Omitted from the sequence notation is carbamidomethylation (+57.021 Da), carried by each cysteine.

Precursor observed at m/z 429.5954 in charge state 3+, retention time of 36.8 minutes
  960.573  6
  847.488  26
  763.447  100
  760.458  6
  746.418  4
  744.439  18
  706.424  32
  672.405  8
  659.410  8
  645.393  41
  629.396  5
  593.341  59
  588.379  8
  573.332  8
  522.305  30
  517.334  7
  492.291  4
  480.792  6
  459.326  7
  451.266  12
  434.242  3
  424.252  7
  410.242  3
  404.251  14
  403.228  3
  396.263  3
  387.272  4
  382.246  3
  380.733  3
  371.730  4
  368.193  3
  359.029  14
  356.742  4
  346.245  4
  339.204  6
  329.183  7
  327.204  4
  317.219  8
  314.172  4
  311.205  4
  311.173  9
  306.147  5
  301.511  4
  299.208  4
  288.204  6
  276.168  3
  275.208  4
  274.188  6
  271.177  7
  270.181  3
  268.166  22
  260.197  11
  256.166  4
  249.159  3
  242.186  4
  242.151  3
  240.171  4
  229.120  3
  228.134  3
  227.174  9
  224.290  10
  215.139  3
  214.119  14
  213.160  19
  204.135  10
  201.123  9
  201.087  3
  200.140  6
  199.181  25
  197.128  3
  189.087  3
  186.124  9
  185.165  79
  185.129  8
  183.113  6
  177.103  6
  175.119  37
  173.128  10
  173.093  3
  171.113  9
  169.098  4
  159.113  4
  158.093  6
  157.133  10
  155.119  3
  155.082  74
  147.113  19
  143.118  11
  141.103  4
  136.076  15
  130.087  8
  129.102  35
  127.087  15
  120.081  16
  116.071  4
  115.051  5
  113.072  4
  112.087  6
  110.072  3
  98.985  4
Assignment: GGVILSTAELAKK
Confidence: fairly high
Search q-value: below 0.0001
Protein: Serine hydroxymethyltransferase (glyA, A0ABY6IGY8)
Assigned peaks:
m/z 115.051: b2
m/z 129.102: y1-H2O
m/z 130.087: y1-NH3
m/z 147.113: y1
m/z 186.124: a3
m/z 214.119: b3
m/z 275.208: y2
m/z 299.208: a4
m/z 327.204: b4
m/z 346.245: y3
m/z 371.730: y7-H2O²⁺
m/z 380.733: y7²⁺
m/z 424.252: y8²⁺
m/z 459.326: y4
m/z 480.792: y9²⁺
m/z 588.379: y5
m/z 659.410: y6
m/z 760.458: y7
m/z 847.488: y8
m/z 960.573: y9

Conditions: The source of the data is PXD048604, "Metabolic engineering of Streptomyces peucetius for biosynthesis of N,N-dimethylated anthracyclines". The sample comes from Streptomyces peucetius subsp. caesius. Digest: trypsin. Spectra were acquired by HCD fragmentation; the instrument was Q Exactive HF.